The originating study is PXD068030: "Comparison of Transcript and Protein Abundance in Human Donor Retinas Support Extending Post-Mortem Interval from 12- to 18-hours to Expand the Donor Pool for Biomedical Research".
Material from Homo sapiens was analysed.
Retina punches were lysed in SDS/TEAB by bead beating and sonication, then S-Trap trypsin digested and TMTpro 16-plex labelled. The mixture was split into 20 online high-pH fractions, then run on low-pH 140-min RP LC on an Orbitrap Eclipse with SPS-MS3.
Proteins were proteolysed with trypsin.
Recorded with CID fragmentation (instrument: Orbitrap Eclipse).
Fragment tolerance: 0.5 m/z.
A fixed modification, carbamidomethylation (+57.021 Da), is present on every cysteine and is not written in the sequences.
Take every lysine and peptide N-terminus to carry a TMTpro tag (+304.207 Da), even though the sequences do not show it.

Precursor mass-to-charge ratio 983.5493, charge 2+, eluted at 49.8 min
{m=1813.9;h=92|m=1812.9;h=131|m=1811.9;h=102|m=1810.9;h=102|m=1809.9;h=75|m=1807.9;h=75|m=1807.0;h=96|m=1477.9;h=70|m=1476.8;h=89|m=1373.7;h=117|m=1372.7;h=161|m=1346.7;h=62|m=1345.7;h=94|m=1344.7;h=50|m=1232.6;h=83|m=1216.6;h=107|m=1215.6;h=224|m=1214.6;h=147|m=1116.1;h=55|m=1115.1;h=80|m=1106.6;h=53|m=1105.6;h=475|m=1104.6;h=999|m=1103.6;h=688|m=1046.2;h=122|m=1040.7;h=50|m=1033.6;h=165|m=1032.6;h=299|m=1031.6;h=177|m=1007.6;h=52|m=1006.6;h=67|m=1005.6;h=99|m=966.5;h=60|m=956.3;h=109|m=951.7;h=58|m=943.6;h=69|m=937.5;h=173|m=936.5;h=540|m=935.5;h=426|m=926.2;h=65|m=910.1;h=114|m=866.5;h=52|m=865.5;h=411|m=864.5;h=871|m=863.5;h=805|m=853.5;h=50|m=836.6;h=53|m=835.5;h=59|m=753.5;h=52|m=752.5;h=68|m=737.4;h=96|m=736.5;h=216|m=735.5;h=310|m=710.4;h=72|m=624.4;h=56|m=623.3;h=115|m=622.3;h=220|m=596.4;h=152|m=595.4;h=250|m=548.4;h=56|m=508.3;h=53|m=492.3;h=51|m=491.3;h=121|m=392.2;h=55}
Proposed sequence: SVMLQPAPQDSGK
Probability correct: 99%
Modified residues: only the fixed ones
Intensity explained: 33%
Bond coverage: 9 of 12
Observed mass: 1965.084 Da
Specificity: one end was not made by the enzyme
Residues the ladder does not order: P6-A7, P8-Q9, G12-K13
Ions assigned: 508.3: y2 | 595.4: y3 | 710.4: y4 | 935.5: y6 | 1103.6: y8 | 1344.7: y10 | 392.2: b1 | 491.3: b2 | 622.3: b3 | 735.5: b4 | 863.5: b5 | 1031.6: b7 | 1214.6: y9-NH3 | 943.6: b6-NH3 | 835.5: a5 | 492.3: b2 13C | 623.3: b3 13C